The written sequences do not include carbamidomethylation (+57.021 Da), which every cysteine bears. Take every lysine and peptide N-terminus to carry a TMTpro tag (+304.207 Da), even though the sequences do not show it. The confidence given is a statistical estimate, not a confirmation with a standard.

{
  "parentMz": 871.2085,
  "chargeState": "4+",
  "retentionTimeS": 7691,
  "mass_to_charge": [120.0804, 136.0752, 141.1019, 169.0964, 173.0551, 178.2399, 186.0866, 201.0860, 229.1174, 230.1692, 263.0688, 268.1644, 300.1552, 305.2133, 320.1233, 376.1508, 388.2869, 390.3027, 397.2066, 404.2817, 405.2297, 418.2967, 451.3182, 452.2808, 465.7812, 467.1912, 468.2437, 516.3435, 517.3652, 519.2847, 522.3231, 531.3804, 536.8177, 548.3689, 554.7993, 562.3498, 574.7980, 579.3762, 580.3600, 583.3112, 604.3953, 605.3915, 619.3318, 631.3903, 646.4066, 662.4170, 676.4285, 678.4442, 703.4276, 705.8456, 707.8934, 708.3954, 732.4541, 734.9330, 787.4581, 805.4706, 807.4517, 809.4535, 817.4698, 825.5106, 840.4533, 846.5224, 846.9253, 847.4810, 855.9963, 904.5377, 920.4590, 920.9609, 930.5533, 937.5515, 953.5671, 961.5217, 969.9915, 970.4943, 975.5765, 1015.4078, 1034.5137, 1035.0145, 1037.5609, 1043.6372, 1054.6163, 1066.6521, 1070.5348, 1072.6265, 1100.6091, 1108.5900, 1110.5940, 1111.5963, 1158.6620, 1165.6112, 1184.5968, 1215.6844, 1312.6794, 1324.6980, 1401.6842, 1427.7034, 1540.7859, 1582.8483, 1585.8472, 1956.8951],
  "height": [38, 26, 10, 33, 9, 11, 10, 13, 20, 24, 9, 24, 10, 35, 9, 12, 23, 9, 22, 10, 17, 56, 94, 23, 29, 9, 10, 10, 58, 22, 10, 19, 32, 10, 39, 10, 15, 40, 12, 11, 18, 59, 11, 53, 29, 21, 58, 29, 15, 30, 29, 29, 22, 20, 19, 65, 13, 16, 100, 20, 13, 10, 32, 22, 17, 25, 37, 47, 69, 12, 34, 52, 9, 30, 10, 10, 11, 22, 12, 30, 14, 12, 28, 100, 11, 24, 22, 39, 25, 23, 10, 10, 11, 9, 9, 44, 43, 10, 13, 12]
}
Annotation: y1 +K at 451.3182; y2 +Q at 579.3762; y3 +V at 678.4442; y4 +F at 825.5106; y5 +Q at 953.5671; y6 +I at 1066.6521; y12++ at 846.9253; y13++ +F at 920.4590; y14++ +V at 969.9915; y15++ +E at 1034.5137; b1 +L at 418.2967; b2 +L at 531.3804; b3 +D at 646.4066; b4 +G at 703.4276; b5 +N at 817.4698; b6 +L at 930.5533; b7 +L at 1043.6372; b8 +D at 1158.6620; b9 +G at 1215.6844; y2-NH3 at 562.3498; a1 at 390.3027; int AEV at 300.1552; Imm-F at 120.0804; intact tag at 305.2133; y13++ isotope at 920.9609; y15++ isotope at 1035.0145
What it could be:
#1 LLDGNLLDGQAEVFGSDDDHIQFVQK: 99%
Precursor mass error: +0.8 ppm
Cleavages seen: 19 of 25
Protein match: Influenza virus NS1A-binding protein (IVNS1ABP, Q9Y6Y0)
Protein positions: 231-256
Measured neutral mass: 3480.805 Da
Order not fixed by the main ion series: Q10-A11, G15-H20

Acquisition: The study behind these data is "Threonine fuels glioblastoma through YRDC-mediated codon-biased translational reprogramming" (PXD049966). Species of origin: Homo sapiens. Cell pellets lysed in NP-40 buffer with protease and phosphatase inhibitors; 50 µg protein trypsin-digested, TMTpro labelled, fractionated, and analysed on an Orbitrap Fusion Lumos with MS2 acquisition. Sample details: strain: GSC456; material: glioblastoma stem cells; health: glioblastoma; fraction: 04. Proteins were proteolysed with trypsin. Instrument: Orbitrap Fusion Lumos, HCD.